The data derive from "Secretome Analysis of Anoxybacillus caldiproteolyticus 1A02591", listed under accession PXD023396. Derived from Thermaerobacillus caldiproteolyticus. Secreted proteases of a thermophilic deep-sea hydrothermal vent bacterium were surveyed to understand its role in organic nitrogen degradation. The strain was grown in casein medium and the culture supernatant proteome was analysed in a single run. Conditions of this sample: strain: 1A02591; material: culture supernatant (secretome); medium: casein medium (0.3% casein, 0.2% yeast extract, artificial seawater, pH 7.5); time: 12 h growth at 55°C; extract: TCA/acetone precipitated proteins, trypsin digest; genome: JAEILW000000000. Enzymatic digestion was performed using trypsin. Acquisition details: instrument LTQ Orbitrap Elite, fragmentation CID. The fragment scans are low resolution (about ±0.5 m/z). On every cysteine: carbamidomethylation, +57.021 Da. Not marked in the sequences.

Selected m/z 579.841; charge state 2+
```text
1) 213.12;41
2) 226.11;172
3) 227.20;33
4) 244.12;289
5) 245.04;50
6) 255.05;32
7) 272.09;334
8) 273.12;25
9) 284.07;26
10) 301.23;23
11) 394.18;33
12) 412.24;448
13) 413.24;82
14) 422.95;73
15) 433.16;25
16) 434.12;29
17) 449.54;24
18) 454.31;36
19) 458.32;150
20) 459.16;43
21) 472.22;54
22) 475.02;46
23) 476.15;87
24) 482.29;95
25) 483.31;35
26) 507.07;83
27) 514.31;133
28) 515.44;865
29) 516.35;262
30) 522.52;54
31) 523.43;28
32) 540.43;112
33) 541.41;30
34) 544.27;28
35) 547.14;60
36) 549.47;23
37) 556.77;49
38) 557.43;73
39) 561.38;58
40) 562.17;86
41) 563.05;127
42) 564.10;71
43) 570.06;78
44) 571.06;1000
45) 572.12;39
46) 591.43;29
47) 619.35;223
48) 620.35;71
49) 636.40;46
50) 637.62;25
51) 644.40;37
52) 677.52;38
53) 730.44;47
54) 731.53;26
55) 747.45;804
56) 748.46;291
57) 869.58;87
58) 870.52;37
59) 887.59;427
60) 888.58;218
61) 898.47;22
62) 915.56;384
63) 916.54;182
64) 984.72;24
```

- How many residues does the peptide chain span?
  It has 10 residues.

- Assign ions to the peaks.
  - y4+, 412.24
- y5+, 540.43
- y6+, 677.52
- y8+, 887.59
- b2+, 272.09
- b4+, 482.29
- b5+, 619.35
- b6+, 747.45
- b8+, 915.56
- b8++, 458.32
- b9++, 507.07
- y2-H2O+, 226.11
- y4-H2O+, 394.18
- y8-H2O+, 869.58
- b2-NH3+, 255.05
- b6-NH3+, 730.44
- b8-NH3+, 898.47
- a4+, 454.31
- a2+ or y2+, 244.12
- parent-H2O++, 571.06
- y4+ M+1, 413.24
- b4+ M+1, 483.31
- y5+ M+1, 541.41
- b5+ M+1, 620.35
- b6-NH3+ M+1, 731.53
- b6+ M+1, 748.46
- y8+ M+1, 888.58
- b8+ M+1, 916.54

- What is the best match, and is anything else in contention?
  RDPIHKPAPK
Conf.: very high